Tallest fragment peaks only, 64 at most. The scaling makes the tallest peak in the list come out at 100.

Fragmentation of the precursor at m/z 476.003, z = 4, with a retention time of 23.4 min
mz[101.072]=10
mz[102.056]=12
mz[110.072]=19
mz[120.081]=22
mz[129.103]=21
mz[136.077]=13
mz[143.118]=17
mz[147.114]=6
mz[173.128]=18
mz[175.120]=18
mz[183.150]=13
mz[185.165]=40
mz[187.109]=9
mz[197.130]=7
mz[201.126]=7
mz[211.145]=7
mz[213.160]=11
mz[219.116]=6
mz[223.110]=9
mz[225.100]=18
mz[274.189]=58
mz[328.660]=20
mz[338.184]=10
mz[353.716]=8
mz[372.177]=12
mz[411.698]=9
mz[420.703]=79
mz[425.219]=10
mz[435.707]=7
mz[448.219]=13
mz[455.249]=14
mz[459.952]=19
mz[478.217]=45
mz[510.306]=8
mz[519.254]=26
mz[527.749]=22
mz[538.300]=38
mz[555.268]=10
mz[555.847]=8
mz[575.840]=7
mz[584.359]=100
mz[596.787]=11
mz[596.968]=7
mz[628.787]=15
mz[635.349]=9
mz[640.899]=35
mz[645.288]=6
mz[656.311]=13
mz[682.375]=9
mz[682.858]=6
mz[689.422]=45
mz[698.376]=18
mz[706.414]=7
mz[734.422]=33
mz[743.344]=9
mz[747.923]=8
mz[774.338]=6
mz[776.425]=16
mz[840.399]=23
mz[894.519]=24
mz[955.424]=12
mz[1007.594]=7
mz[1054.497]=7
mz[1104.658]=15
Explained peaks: 175.120 y1; 448.219 y4; 519.254 y5; 656.311 y6; 328.660 y6 2+; 743.344 y7; 372.177 y7 2+; 840.399 y8; 420.703 y8 2+; 955.424 y9; 478.217 y9 2+; 1054.497 y10; 527.749 y10 2+; 201.126 b2; 425.219 b4; 538.300 b5; 635.349 b6; 734.422 b7; 411.698 y8-H2O 2+; 173.128 a2; 510.306 a5; 338.184 internal-LSH; 110.072 imm(H)
Possible peptides: {"SLSHLPVIVDPSHATGDR": "99%"}
Bond coverage: 13 of 17 | Precursor neutral mass: 1899.983 Da | Order taken from the database: S1-L2, S3-H4, T15-D17

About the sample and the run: The specimen is from Desulfofundulus sp. TPOSR. Digestion protease: trypsin. Tandem mass spectra were obtained on Orbitrap Exploris 480 by means of HCD fragmentation.